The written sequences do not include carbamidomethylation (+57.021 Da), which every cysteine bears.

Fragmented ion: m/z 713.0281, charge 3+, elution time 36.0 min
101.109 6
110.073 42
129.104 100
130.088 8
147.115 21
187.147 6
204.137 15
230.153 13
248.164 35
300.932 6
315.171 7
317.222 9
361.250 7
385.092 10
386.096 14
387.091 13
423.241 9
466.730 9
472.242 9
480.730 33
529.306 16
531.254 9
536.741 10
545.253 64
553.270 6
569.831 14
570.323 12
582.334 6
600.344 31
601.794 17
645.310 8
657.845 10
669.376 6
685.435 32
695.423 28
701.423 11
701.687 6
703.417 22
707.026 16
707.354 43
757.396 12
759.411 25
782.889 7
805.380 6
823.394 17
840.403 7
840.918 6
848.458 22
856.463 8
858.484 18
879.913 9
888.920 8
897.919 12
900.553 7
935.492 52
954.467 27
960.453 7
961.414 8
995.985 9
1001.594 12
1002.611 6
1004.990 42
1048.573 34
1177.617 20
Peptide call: KTIDDSYHELSGTNNTITK - 99%
PTMs: none; Molecular formula: C90H145N25O35; Calculated mass: 2136.0335 Da; Precursor mass error: +13.5 ppm; Share of listed intensity explained: 64%; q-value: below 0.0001; Source protein: Cell envelope-related function transcriptional attenuator common domain-containing protein (CKN69_00300, A0A5F0MH90); Precursor neutral mass: 2136.062 Da; Stretches of unproven order: S6-Y7, G12-T16
Ion assignments: 129.104 = y(1)-H2O; 545.253 = b(9)++; 935.492 = y(9); 707.354 = parent-NH3+++; 1004.990 = y(18)++; 110.073 = imm(H); 248.164 = y(2); 1048.573 = y(10); 480.730 = b(8)++; 954.467 = y(17)++; 848.458 = y(8); 147.115 = y(1); 1177.617 = y(11); 601.794 = b(10)++; 823.394 = b(7); 707.026 = parent-H2O+++; 230.153 = b(2); 897.919 = y(16)++; 657.845 = y(12)++; 536.741 = b(9)-NH3++; 995.985 = b(18)++; 879.913 = b(16)-H2O++; 130.088 = y(1)-NH3; 888.920 = b(16)++; 645.310 = b(11)++; 361.250 = y(3); 960.453 = b(8); 840.403 = y(15)++; 782.889 = y(14)++; 805.380 = b(7)-H2O; 101.109 = a(1)

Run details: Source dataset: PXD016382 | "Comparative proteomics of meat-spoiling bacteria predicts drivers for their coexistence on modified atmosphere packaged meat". The sample: material: bacterial cells; medium: meat simulation medium; time: exponential growth phase. Protease for the digest: trypsin. The peptide ions were fragmented by HCD; the mass spectrometer was Q Exactive HF-X.